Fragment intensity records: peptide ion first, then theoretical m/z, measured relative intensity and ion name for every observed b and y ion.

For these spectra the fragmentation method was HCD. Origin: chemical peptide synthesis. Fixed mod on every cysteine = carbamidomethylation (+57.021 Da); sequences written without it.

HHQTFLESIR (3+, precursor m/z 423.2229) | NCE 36
138.066[4] <b2++>
175.119[52] <y1>
202.095[10] <b3++>
252.619[15] <b4++>
275.125[100] <b2>
288.203[9] <y2>
326.154[1] <b5++>
375.235[61] <y3>
403.184[14] <b3>
504.278[79] <y4>
617.362[60] <y5>
651.300[8] <b5>
764.430[9] <y6>
865.478[1] <y7>

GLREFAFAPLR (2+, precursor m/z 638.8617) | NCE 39
171.113[23] <b2>
175.119[100] <y1>
288.203[7] <y2>
327.214[16] <b3>
385.256[19] <y3>
411.237[4] <y7++>
456.293[12] <y4>
553.809[3] <y9++>
603.361[18] <y5>
610.351[3] <y10++>
674.398[35] <y6>
821.467[43] <y7>
892.468[37] <b8>
950.509[31] <y8>
989.520[3] <b9>
1102.604[4] <b10>

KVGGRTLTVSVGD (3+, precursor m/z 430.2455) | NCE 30
134.045[100] <y1>
191.066[88] <y2>
228.171[3] <b2>
290.135[4] <y3>
356.727[2] <b7++>
407.251[10] <b8++>
456.785[22] <b9++>
500.301[58] <b10++>
549.835[7] <b11++>
578.346[4] <b12++>
712.446[2] <b7>
813.494[3] <b8>
912.562[4] <b9>
999.595[11] <b10>

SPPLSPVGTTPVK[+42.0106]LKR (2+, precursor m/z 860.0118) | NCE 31
175.119[8] <y1>
185.092[23] <b2>
282.145[18] <b3>
395.229[17] <b4>
482.261[18] <b5>
619.385[10] <y11++>
662.901[12] <y12++>
678.382[3] <b7>
767.969[6] <y14++>
782.525[12] <y6>
816.496[33] <y15++>
883.572[2] <y7>
984.620[7] <y8>
1041.641[22] <y9>
1140.710[6] <y10>
1237.763[100] <y11>
1324.795[29] <y12>
1437.879[8] <y13>
1534.932[29] <y14>